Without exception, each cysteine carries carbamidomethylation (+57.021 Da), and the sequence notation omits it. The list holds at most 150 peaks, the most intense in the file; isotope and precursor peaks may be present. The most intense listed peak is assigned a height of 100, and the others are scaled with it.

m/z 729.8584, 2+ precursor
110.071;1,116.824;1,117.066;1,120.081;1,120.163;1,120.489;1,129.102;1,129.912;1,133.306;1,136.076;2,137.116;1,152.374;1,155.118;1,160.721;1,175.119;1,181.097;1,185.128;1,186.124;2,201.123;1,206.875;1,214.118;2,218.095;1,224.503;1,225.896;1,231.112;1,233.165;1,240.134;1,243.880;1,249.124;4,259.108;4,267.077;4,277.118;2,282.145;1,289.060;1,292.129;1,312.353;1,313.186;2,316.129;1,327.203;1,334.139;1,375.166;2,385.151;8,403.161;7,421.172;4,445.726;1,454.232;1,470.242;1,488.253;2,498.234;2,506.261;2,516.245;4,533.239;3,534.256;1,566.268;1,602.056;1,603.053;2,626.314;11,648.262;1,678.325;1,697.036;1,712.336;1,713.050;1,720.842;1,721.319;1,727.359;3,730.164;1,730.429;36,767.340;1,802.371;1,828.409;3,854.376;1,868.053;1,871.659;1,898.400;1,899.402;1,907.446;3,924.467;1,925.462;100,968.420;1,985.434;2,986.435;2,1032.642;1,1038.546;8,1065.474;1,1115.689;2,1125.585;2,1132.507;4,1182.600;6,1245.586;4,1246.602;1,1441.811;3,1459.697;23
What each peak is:
- 185.128: y1 +R[Label:13C(6)15N(4)]
- 313.186: y2 +Q
- 626.314: y5 +PSE
- 727.359: y6 +T
- 828.409: y7 +T
- 925.462: y8 +P
- 1038.546: y9 +L
- 1125.585: y10 +S
- 1182.600: y11 +G
- 277.118: b2 +EF
- 334.139: b3 +G
- 421.172: b4 +S
- 534.256: b5 +L
- 907.446: y8-H2O
- 454.232: y8-H2O++
- 259.108: b2-H2O
- 316.129: b3-H2O
- 403.161: b4-H2O
- 516.245: b5-H2O
- 249.124: a2
- 506.261: a5
- 201.123: internal SL
- 292.129: internal FGS
- 120.081: immonium F
Likeliest peptide: EFGSLPTTPSEQR[Label:13C(6)15N(4)], secure, 99%
Modifications: a heavy SILAC label on R13; Chemical formula: C56[13C]6H97N13[15N]4O23; Calculated mass: 1457.7026 Da; Intensity explained: 55%; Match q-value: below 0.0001; From protein: Syntaxin-7 (STX7, O15400); Location: 72-84; Order not shown by the fragments: E1-F2, P9-E11

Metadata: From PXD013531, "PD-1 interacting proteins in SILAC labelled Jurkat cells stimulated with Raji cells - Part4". The sample derives from Homo sapiens. Sample details: strain: Jurkat T cells with heavy-labelled Raji B cells; material: PD-1-OST affinity-purified complexes from cell lysate; extract: Strep-Tactin affinity purification. Proteins were subjected to digestion with trypsin. Mass spectrometer: Orbitrap Fusion Lumos. Note that fragments of known charge are reported as if singly charged.